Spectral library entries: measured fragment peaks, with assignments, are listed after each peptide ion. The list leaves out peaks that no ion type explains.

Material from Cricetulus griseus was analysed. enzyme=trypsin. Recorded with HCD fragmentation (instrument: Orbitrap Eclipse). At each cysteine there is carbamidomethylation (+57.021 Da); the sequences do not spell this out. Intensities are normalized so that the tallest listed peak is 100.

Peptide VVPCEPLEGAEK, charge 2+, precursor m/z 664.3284
147.112 : 5 "y(1)"
171.149 : 22 "a(2)"
173.092 : 2 "int AE-CO"
199.144 : 8 "b(2)"
201.087 : 2 "int AE"
230.095 : 6 "int PC-CO"
243.135 : 2 "int LE"
258.090 : 11 "int PC"
290.080 : 2 "int CE"
387.133 : 12 "int PCE"
404.213 : 4 "y(4)"
516.736 : 2 "y(9)^2+"
533.257 : 3 "y(5)"
565.262 : 100 "y(10)^2+"
614.799 : 3 "y(11)^2+"
726.317 : 3 "int PCEPLE"
743.390 : 23 "y(7)"
872.435 : 12 "y(8)"
1032.467 : 11 "y(9)"
1129.518 : 26 "y(10)"
Conf.: high, 99%